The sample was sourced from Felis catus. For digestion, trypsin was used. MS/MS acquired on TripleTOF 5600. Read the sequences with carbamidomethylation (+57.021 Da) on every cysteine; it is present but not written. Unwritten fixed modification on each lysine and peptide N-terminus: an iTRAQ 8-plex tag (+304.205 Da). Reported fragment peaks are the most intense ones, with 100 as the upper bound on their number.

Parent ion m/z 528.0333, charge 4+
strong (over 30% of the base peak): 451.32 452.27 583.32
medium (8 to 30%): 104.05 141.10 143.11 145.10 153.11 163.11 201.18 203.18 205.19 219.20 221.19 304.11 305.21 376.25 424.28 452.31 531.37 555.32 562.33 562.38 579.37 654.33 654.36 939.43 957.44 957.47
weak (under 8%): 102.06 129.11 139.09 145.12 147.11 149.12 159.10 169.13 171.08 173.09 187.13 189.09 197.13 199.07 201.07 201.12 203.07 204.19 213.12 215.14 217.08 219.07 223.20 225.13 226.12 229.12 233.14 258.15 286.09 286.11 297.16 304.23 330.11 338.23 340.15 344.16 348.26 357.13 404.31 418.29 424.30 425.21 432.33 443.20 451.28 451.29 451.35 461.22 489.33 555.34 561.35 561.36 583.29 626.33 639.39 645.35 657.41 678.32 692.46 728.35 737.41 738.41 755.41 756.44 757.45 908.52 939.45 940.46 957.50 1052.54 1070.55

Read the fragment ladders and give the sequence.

Neutral precursor mass: 2108.104 Da, from m/z 528.0333 at charge 4+.

The y ions, taken from the C-terminus, build up from water plus a proton (19.018):
y1 451.32: +432.30 = K(+304.21)
y2 579.37: +128.05 = Q
y3 692.46: +113.09 = L/I
y5 908.52: +216.06 = a mass that would fit D + T, or E + S
The whole peptide (MH+) lies 1200.59 above the last y ion, matching a stretch of undetermined residues

b series read N-terminus first; origin at a proton (1.007):
b1 452.27: +451.26 = F with the terminal +304.21
b2 583.32: +131.05 = M
b3 654.36: +71.04 = A
b4 755.41: +101.05 = T
b6 957.47: +202.06 = a mass that would fit A + M, or D + S
b7 1070.55: +113.08 = L/I

The complement of y 908.52 lies 131.05 from b 1070.55: M

So far the sequence reads FMAT[202.06 Da]LM[216.06 Da]LQK, with masses in place of the unread parts. L is written for L/I.

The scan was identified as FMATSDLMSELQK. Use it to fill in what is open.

202.06 = SD (calculated 202.059)
216.06 = SE (calculated 216.075)
The whole peptide comes to 2108.111 Da, against 2108.104 measured.

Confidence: 99%
Labelled peaks: 102.06 (imm E); 104.05 (imm M); 304.11 (internal TSD); 305.21 (intact tag); 451.32 (y1); 452.27 (b1); 555.32 (a2); 561.36 (y2-H2O); 579.37 (y2); 583.32 (b2); 654.36 (b3); 692.46 (y3); 737.41 (b4-H2O); 755.41 (b4); 908.52 (y5); 939.45 (b6-H2O); 940.46 (b6-H2O iso1); 957.47 (b6); 1052.54 (b7-H2O); 1070.55 (b7)